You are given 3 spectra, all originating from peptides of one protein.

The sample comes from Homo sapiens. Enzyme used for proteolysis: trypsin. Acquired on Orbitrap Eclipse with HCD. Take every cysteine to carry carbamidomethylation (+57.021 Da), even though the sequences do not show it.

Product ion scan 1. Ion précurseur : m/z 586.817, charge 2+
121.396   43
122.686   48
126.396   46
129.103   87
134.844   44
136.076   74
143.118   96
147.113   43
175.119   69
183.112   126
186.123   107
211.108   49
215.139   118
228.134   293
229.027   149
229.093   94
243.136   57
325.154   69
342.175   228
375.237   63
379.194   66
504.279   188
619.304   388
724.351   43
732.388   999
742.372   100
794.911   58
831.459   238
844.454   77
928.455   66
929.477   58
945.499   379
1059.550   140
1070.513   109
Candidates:
- LNNVLDELSR, firm, 99%
Fragment ions: [(175.12, "y1"), (211.11, "b2-NH3"), (215.14, "int. EL-CO"), (228.13, "b2"), (229.09, "int. NN"), (243.14, "int. EL"), (325.15, "b3-NH3"), (342.18, "b3"), (375.24, "y3"), (504.28, "y4"), (619.30, "y5"), (732.39, "y6"), (831.46, "y7"), (945.50, "y8"), (1059.55, "y9")]

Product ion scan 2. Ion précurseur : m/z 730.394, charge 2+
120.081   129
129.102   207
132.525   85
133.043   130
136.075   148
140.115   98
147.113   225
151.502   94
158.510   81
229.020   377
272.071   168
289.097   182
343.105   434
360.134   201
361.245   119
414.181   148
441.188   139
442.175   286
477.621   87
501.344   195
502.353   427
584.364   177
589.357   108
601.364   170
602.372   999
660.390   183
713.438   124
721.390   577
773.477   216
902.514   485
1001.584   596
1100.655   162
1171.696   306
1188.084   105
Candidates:
- QCAVVELALDTIK, firm, 98%
Fragment ions: [(129.10, "y1-H2O"), (133.04, "Imm-C(cam)"), (147.11, "y1"), (272.07, "b2-NH3"), (289.10, "b2"), (343.11, "b3-NH3"), (360.13, "b3"), (361.25, "y3"), (441.19, "b4-H2O"), (442.18, "b4-NH3"), (589.36, "y5"), (660.39, "y6"), (721.39, "parent-H2O 2+"), (773.48, "y7"), (902.51, "y8"), (1001.58, "y9"), (1100.66, "y10"), (1171.70, "y11")]

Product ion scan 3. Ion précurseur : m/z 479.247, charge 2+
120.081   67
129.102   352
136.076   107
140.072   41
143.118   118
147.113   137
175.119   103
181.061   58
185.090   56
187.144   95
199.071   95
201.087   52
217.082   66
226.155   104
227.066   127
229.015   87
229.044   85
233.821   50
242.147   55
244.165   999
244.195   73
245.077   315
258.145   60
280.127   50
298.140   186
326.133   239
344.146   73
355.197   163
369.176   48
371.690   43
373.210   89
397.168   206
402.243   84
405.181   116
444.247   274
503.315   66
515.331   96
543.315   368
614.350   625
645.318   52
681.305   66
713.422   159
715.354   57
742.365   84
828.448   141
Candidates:
- EDVAVAEPK, firm, 99%
Fragment ions: [(129.10, "y1-H2O"), (147.11, "y1"), (201.09, "int. AE"), (217.08, "a2"), (226.16, "y2-H2O"), (227.07, "b2-H2O"), (244.17, "y2"), (245.08, "b2"), (280.13, "int. AEP-H2O"), (298.14, "int. AEP"), (326.13, "b3-H2O"), (344.15, "b3"), (355.20, "y3-H2O"), (373.21, "y3"), (397.17, "b4-H2O"), (444.25, "y4"), (543.32, "y5"), (614.35, "y6"), (713.42, "y7"), (828.45, "y8")]

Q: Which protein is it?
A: Protein unc-13 homolog A (UNC13A, Q9UPW8).